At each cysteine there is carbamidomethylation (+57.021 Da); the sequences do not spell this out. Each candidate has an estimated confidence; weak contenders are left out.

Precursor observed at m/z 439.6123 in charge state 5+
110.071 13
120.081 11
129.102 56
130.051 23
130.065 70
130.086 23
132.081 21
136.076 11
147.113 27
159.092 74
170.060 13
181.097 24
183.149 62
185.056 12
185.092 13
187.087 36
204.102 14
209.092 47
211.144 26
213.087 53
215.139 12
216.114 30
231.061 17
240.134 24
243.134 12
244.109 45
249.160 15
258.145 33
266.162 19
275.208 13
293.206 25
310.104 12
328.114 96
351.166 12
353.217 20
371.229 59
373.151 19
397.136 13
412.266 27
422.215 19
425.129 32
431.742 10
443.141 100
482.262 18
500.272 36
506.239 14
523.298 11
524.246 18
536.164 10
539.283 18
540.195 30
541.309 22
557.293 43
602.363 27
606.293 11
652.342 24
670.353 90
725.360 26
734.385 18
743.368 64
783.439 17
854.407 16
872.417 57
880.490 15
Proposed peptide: KELEGWEPDDDPIEEHKK
P(correct): 98%
PTMs: none; Theoretical neutral mass: 2193.0226 Da; Error: +1.1 ppm; Backbone bonds with an ion: 13 of 17; From protein: Baculoviral IAP repeat-containing protein 5 (BIRC5, O15392); Species: Homo sapiens; Observed mass: 2193.025 Da; Order not shown by the fragments: K1-E2, P8-D11
Annotation:
ion	m/z
PDDD internal	443.141
PDD internal	328.114
y5+	670.353
Imm-W	159.092
b6+	743.368
PI-CO internal	183.149
b3+	371.229
b7+	872.417
y1-H2O+	129.102
PD internal	213.087
GW internal	244.109
b5+	557.293
b4+	500.272
b2+	258.145
PDDDP internal	540.195
GW-CO internal	216.114
y1+	147.113
y3+	412.266
b6-H2O+	725.360
PI internal	211.144
b2-H2O+	240.134
y5-H2O+	652.342
y1-NH3+	130.086
y4+	541.309
b3-H2O+	353.217
EGW internal	373.151
HK internal	266.162
PIEEHK internal	734.385
b5-H2O+	539.283
EEHK internal	524.246
b4-H2O+	482.262
y6+	783.439
DD internal	231.061
b7-H2O+	854.407
y7+	880.490
PD-CO internal	185.092
y2+	275.208
Imm-H	110.071
EL-CO internal	215.139
EL internal	243.134
y4-H2O+	523.298
PIEEH internal	606.293
y7-H2O++	431.742

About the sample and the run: The sample under study is from Homo sapiens. MS2 fragmentation method: HCD.